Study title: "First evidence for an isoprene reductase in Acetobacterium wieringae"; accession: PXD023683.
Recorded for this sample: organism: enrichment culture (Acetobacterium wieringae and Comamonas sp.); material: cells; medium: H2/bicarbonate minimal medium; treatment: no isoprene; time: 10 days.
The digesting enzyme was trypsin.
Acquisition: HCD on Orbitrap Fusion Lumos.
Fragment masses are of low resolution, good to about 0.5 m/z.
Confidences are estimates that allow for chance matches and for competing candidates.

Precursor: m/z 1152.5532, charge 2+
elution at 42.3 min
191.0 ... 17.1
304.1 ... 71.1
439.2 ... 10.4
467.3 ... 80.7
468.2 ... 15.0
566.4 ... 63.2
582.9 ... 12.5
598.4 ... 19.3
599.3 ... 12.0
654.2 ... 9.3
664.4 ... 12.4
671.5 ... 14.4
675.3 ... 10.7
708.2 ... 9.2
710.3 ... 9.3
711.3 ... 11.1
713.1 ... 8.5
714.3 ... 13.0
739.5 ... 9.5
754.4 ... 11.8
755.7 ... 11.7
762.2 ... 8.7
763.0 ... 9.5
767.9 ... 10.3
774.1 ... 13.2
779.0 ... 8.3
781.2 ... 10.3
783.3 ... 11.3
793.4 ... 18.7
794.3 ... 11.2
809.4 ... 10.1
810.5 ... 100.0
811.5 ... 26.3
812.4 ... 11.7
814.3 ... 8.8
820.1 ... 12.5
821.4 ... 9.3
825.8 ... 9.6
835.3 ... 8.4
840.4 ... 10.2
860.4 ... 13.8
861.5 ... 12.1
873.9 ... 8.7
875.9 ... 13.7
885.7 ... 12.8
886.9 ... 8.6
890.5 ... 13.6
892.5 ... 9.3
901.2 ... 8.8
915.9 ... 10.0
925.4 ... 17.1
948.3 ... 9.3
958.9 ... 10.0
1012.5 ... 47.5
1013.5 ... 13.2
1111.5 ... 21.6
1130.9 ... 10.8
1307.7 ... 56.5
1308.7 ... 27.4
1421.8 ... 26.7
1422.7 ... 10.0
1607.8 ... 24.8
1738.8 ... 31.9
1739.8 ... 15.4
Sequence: (carb)-FLYVMGENPVVSDPDTNHVK
Probability correct: 90%
Calculated monoisotopic mass: 2303.0892 Da; Precursor error: +1.1 ppm; Bond coverage: 13 of 19; Residues the ladder does not order: P9-V10, P14-D15, T16-K20
Marked peaks: y7 = 810.5, b3 = 467.3, b2 = 304.1, b4 = 566.4, y12 = 1307.7, y9 = 1012.5, y16 = 1738.8, y12 iso1 = 1308.7, y13 = 1421.8, y7 iso1 = 811.5, y15 = 1607.8, y10 = 1111.5, y5 = 598.4, y7-NH3 = 793.4, y8 = 925.4, b1 = 191.0, y16 iso1 = 1739.8, b3 iso1 = 468.2, y9 iso1 = 1013.5, b6 = 754.4, y7-NH3 iso1 = 794.3, y13++ = 711.3, a3 = 439.2, y13 iso1 = 1422.7